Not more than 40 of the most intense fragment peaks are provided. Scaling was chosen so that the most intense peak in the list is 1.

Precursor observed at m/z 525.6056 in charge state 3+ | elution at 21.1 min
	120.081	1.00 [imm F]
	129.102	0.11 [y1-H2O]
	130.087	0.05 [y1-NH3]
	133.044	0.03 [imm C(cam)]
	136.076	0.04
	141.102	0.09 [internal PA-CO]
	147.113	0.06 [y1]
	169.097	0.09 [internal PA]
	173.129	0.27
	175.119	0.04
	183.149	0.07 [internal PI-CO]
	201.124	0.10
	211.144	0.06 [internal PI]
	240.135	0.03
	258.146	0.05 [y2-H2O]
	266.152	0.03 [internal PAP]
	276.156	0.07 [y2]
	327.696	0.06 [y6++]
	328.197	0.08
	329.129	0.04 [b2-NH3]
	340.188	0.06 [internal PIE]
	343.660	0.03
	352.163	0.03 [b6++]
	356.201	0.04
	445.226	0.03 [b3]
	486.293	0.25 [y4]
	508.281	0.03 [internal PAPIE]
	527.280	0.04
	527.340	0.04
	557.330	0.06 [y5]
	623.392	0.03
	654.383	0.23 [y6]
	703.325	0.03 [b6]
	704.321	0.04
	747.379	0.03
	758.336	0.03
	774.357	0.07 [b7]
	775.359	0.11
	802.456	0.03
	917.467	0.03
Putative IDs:
#1 (+57.02)-C(+57.02)KVNSGAFPAPIEK: 0.70
#2 C(+57.02)K(+57.02)VNSGAFPAPIEK: 0.05
#3 another sequence or form: 0.25
Positional isomers that this scan does not fully resolve.

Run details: Source species: Homo sapiens. Digested with trypsin. How were the spectra acquired? On LTQ Orbitrap, using HCD.